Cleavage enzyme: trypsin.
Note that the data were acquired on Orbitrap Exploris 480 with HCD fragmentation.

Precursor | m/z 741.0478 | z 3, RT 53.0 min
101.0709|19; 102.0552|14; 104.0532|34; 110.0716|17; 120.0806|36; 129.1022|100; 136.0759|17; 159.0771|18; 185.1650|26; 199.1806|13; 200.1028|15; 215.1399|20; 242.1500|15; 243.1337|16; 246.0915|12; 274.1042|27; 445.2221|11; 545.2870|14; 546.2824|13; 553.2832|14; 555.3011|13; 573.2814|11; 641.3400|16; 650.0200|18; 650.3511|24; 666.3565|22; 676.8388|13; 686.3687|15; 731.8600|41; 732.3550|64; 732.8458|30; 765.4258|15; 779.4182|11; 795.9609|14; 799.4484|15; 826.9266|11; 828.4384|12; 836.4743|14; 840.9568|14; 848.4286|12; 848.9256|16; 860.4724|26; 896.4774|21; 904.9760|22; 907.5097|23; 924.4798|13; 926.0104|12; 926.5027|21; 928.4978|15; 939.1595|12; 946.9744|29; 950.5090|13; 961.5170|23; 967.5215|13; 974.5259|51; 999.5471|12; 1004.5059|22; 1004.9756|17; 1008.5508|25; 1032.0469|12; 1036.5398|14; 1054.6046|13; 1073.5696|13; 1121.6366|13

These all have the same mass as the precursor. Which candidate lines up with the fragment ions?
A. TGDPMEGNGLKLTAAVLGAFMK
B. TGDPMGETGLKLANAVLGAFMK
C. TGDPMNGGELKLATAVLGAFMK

TGDPMEGNGLKLTAAVLGAFMK, labeled A.

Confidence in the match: 99%
Interpreted peaks:
102.0552,imm E
104.0532,imm M
120.0806,imm F
129.1022,y1-H2O
159.0771,b2
242.1500,internal AAV
274.1042,b3
553.2832,y5
650.0200,y19 3+
650.3511,y19 3+ isotope
666.3565,y6
765.4258,y7
795.9609,y16 2+
836.4743,y8
860.4724,y17 2+
907.5097,y9
926.0104,y18 2+
974.5259,y19 2+
1008.5508,y10
1032.0469,y20 2+
1121.6366,y11